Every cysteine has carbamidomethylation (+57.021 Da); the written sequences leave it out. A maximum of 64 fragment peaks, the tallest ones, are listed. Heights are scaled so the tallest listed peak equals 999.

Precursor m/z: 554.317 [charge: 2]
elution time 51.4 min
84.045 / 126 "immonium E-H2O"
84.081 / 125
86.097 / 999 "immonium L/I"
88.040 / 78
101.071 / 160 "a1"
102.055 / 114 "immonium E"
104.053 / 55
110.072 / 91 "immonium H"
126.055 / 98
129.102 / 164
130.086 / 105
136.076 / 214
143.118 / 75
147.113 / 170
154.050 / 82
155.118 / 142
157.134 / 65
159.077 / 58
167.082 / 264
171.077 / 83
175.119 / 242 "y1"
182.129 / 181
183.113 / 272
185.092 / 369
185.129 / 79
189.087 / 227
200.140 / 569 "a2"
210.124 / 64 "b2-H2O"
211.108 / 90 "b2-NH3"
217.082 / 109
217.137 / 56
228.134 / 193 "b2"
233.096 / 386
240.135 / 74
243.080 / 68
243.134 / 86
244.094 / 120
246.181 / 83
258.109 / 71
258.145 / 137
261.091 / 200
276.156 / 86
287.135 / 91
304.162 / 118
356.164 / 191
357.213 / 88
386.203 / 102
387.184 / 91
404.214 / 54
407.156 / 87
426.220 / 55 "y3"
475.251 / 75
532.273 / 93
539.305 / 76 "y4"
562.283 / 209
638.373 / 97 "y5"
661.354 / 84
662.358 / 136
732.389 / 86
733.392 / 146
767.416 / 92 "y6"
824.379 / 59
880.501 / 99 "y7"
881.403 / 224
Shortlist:
1) QVLEVINHR | 99%
Chemical formula: C48H82N16O14
Monoisotopic mass: 1106.6196 Da
Cleavages seen: 6 of 8
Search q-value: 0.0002
Observed mass: 1106.619 Da
Order not fixed by the main ion series: Q1-V2, N7-H8
Further peaks fit a co-eluting peptide: EMLAVSAQEK/2 at m/z 553.28, with y1 147.113, b2 261.091, y2 276.156, y3 404.214, y4 475.251, y5 562.283, y6 661.354, y7 732.389

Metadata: Taxonomy: Staphylococcus aureus. Cells were lysed with lysostaphin and deoxycholate, reduced with TCEP, alkylated with chloroacetamide, precipitated with chloroform-methanol, digested with trypsin and desalted on C18. Analysis was by nanoLC reversed-phase C18 on a Q Exactive HF-X with nano-ESI. The sample: strain: SA191REV (sequence type 239); material: cells; medium: LB. Protein digestion was performed with trypsin.